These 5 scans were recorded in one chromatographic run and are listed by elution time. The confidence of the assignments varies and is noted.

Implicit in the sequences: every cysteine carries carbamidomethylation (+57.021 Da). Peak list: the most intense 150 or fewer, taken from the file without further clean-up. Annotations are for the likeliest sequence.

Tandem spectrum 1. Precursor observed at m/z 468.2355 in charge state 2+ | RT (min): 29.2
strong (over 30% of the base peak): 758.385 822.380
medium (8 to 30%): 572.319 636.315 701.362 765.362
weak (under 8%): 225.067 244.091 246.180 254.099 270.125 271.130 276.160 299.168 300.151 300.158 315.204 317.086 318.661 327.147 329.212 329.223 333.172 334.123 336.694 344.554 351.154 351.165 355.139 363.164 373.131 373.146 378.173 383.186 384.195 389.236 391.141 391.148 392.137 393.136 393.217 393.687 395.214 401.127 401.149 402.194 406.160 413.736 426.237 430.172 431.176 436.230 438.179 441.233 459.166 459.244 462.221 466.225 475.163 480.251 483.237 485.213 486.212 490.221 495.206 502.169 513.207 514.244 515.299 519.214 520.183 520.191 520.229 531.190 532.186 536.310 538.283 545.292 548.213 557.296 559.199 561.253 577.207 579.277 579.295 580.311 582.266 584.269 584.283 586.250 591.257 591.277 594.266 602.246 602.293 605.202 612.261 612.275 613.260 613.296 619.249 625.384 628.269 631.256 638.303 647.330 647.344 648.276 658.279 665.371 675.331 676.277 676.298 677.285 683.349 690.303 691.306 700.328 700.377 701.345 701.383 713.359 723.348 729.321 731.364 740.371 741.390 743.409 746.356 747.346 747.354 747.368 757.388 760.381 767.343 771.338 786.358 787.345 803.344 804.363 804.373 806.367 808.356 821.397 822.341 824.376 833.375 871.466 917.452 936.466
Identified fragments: y7 822.380, y7-CH4SO 758.385, y6 765.362, y5 636.315, y6-CH4SO 701.362, y5-CH4SO 572.319, y3 393.217, y4 579.295, y4-CH4SO 515.299, internal-Q[Deamidated]GWM[Oxidation] 520.183, internal-GWM[Oxidation] 391.141, internal-GQ[Deamidated]GW 430.172, y2 246.180, internal-GQ[Deamidated]GW isotope 431.176, y6++ 383.186, internal-WM[Oxidation] 334.123, b3 300.151, y5++ 318.661, internal-GQ[Deamidated]G 244.091
Peptide candidates:
* IGQ[Deamidated]GWM[Oxidation]VK, probability 99%

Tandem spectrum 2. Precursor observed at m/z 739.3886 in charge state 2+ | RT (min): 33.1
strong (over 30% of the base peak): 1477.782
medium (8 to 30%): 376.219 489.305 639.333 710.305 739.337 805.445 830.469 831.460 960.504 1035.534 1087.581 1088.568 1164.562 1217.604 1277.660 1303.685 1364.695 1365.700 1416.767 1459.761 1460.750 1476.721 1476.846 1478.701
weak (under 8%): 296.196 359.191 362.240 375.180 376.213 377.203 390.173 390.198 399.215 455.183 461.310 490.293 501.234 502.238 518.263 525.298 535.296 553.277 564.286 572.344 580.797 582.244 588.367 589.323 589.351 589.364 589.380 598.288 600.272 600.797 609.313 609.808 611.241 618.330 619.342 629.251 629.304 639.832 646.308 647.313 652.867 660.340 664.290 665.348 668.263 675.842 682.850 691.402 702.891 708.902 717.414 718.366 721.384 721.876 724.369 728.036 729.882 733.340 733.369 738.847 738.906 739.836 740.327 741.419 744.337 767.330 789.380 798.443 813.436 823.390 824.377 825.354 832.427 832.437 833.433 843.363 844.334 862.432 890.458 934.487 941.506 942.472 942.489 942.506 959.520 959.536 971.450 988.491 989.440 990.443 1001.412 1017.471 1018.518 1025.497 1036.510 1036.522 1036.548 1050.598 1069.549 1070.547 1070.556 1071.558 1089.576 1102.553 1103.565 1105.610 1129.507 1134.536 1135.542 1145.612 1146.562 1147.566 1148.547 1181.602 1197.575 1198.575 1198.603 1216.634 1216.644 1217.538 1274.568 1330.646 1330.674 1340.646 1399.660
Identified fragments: y4 489.305, y7 831.460, y9 1087.581, y3 376.219, y9-H2O 1069.549, y10 1216.634, y8-H2O 941.506, precursor-H2O++ 729.882, y10-H2O 1198.603, b5 646.308, y9-H2O isotope 1070.556, b8 988.491, y5 588.367, b5 isotope 647.313, y9-H2O isotope 1070.547, b4-NH3 501.234, y8-H2O isotope 942.506, y9-H2O 2nd isotope 1071.558, b4-NH3 isotope 502.238, b11 1330.674, b5-NH3 629.304, b3 390.198, y7-H2O 813.436, y11++ 665.348, y6 717.414, b4 518.263, y8 959.520, b8-NH3 971.450, y3-NH3 359.191, y8-NH3 942.489, y9-H2O++ 535.296, a5 618.330
Peptide candidates:
* FLEQQNQ[Deamidated]VLQTK via the M+1 peak, probability 65%
* FLEQQN[Deamidated]QVLQTK via the M+1 peak, probability 15%

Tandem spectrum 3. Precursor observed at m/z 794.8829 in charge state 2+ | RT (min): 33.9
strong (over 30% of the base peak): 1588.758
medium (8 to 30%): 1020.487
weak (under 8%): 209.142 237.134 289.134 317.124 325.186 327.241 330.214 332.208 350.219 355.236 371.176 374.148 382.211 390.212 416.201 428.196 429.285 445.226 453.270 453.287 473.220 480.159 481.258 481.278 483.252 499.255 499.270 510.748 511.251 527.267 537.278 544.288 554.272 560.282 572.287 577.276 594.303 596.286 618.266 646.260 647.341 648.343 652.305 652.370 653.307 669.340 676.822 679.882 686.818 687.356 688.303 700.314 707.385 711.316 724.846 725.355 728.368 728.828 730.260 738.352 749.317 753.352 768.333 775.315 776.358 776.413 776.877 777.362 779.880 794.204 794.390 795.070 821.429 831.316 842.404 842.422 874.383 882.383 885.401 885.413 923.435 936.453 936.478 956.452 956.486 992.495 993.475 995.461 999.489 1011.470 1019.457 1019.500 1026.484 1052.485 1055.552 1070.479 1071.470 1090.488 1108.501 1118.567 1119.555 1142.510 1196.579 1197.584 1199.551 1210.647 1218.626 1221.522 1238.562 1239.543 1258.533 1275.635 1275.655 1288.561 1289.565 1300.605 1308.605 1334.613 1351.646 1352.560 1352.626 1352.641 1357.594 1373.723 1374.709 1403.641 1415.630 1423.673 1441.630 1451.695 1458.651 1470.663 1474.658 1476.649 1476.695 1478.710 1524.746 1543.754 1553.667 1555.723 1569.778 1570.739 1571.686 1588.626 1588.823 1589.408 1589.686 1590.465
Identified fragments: precursor 1588.758, y13 1352.626, y12 1239.543, y10 993.475, b5 596.286, y8 821.429, b3 350.219, y11 1108.501, b2 237.134, y14 1451.695, b3-H2O 332.208, y6 594.303, b7 768.333, b4 481.258, b9 995.461, y4 390.212, y7 707.385, y9 936.453, b11 1199.551, b10 1052.485, y6-NH3 577.276, a2 209.142, y5 537.278, b8 882.383, y12-H2O 1221.522, b12 1300.605, y13-H2O 1334.613, y11-H2O 1090.488, y13++ 676.822
Peptide candidates:
* HVIMDGN[Deamidated]NLGFTGGR, probability 95%

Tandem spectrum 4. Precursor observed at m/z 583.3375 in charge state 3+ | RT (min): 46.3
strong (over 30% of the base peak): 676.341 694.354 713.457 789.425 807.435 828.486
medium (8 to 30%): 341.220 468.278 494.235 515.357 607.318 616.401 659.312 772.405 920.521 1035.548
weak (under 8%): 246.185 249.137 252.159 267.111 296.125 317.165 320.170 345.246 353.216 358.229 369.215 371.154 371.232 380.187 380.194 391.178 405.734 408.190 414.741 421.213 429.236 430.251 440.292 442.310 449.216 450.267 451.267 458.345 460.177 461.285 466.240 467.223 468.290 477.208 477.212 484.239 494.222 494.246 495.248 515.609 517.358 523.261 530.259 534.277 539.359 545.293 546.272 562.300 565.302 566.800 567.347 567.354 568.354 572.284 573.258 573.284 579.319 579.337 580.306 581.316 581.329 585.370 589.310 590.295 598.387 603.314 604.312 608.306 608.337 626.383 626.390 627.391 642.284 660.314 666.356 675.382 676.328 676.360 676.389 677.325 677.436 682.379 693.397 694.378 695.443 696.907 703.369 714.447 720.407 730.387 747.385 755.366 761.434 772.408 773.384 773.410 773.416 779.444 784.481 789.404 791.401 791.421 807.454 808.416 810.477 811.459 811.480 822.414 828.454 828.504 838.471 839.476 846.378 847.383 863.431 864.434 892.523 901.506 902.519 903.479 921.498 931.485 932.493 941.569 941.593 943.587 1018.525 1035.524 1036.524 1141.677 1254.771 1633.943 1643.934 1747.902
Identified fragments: y7 713.457, b7-H2O 789.425, b6 694.354, y8 828.486, b7 807.435, b6-H2O 676.341, b5 607.318, b4 494.235, y6 616.401, b9 1035.548, y5 515.357, b8 920.521, internal-PTGI 369.215, a7 779.444, y7-H2O 695.443, y6-H2O 598.387, y9 941.569, b9-NH3 1018.525, a4 466.240, b5-NH3 590.295, y3 345.246, b4-NH3 477.208, b5-H2O 589.310, y8-H2O 810.477, internal-PTGIVV 567.347, y8-NH3 811.459, y8-H2O isotope 811.480, internal-HISI 451.267, y8-H2O++ 405.734, internal-DPTG 371.154, internal-TGIV 371.232, b10++ 566.800, y11 1141.677, y2 246.185, y12 1254.771, a6 666.356, b8-NH3 903.479, y8++ 414.741, a8 892.523, internal-SIID 429.236
Peptide candidates:
* N[Deamidated]IQHISIIDPTGIVVK, probability 60%
* NIQ[Deamidated]HISIIDPTGIVVK, probability 30%

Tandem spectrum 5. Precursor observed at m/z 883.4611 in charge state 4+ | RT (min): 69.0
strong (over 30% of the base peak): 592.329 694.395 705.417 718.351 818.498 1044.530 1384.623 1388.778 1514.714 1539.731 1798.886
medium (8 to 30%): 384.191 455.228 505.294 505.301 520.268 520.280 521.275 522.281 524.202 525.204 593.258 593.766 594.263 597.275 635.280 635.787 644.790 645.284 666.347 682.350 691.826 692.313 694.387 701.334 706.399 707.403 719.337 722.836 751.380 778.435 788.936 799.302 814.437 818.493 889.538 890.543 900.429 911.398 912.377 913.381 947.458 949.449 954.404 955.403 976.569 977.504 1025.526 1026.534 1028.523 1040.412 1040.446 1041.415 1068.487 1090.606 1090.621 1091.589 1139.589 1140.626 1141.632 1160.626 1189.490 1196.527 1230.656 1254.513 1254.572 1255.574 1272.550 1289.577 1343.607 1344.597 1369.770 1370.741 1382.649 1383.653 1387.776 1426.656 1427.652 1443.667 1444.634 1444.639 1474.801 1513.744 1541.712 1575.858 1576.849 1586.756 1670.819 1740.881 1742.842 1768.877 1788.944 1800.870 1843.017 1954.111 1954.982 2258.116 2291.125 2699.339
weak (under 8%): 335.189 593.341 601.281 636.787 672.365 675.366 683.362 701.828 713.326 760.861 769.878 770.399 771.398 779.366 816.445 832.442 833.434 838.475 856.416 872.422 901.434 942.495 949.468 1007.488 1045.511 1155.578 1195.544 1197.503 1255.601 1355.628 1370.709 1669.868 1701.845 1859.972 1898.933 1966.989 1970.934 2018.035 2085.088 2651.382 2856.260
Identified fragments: y7 705.417, y8 818.498, y14 isotope 1388.778, y6 592.329, b14-H2O 1539.731, y14++ 694.395, y15 1474.801, y11 1090.606, b13-H2O 1426.656, y10 976.569, b13 1444.639, y9 889.538, b11 1196.527, b9 954.404, y16 1575.858, y16 isotope 1576.849, y5 505.301, y14 1387.776, y9 isotope 890.543, b15 1670.819, b13-H2O isotope 1427.652, y14-H2O 1369.770, y14-NH3 1370.741, b9 isotope 955.403, b18 1954.982, y19-NH3 1843.017, b12 1343.607, y18 1788.944, y19 1859.972
Peptide candidates:
* GVPPCNNSQLQ[Deamidated]FTLLANVTSPTVNSAILSATSVK via the M+1 peak, probability 70%
* GVPPCNNSQLQ[Deamidated]FTLLAN[Deamidated]VTSPTVNSAILSATSVK, probability 10%

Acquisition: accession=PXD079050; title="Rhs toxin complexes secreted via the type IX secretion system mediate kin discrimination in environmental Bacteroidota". Sample organism: Chryseobacterium nematophagum. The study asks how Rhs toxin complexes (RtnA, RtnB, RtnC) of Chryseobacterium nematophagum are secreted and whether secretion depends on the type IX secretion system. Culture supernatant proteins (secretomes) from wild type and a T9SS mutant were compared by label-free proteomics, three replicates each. The sample: material: culture supernatant (secreted proteins); genotype: wild type; time: overnight culture; extract: TCA precipitation. Enzyme: trypsin. The experiment used timsTOF HT as its mass spectrometer.